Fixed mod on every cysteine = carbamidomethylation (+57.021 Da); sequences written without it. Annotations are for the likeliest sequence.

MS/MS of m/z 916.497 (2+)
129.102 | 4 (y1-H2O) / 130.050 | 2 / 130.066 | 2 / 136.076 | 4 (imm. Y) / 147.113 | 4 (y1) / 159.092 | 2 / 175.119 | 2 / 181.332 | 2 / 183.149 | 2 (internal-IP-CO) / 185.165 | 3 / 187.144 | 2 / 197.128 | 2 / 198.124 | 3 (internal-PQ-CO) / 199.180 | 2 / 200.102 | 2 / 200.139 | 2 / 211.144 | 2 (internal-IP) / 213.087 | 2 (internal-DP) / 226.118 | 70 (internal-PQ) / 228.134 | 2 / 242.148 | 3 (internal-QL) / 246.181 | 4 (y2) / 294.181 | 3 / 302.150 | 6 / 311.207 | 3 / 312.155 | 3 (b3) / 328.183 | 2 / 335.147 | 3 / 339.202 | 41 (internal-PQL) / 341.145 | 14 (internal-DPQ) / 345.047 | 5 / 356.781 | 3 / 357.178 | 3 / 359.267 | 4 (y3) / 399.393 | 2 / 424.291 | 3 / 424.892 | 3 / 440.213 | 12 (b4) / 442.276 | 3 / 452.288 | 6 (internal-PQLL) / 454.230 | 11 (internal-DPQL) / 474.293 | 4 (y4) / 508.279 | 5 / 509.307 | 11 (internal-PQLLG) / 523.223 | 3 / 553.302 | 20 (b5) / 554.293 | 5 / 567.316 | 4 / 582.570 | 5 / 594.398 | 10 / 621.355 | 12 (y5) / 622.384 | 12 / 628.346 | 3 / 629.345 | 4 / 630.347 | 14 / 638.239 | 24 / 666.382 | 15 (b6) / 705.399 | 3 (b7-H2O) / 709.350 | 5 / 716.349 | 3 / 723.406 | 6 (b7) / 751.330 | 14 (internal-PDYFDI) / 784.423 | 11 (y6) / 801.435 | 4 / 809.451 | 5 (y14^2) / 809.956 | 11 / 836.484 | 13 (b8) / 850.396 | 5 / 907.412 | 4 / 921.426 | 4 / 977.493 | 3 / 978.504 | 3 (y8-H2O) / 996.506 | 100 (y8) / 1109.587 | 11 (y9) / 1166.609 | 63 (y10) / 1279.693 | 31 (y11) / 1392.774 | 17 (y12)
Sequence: VDPQLLGIPDYFDIVK (confidence 99%)
Formula: C87H134N18O25
Explained intensity: 73%
Cleavages seen: 13 of 15
Neutral mass: 1830.979 Da
Residues the ladder does not order: V1-D2, P9-D10

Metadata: The sample material stems from Homo sapiens. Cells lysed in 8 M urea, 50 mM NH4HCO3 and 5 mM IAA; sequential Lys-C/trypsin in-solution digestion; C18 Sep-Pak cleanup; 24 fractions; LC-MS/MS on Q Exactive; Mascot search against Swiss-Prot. Sample conditions: run type: fraction series; strain: Hep3B; material: cells; health: hepatocellular carcinoma; method: Q Exactive, data-dependent LC-MS/MS; fraction: fraction 13. Fragmentation technique: HCD.